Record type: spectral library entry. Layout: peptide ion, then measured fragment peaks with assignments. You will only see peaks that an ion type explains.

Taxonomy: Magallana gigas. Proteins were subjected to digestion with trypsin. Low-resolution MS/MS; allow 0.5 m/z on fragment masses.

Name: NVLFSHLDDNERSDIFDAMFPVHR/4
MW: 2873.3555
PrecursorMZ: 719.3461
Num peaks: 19
328.3 110 y5 2+
429.4 127 y7 2+
508.3 999 y4
509.3 203 y4 isotope
650.6 133 y16 3+
655.4 269 y5
697.2 134 b18 3+
698.5 119 b6
699.6 71 b6 isotope
786.4 156 y6
801.4 245 y20 3+
850.3 615 y21 3+
878.5 172 b15 2+
888.2 928 y22 3+
952.1 111 b16 2+
1009.6 487 b17 2+
1045.1 977 b18 2+
1110.6 934 b19 2+
1184.1 221 b20 2+
Confidence: 99%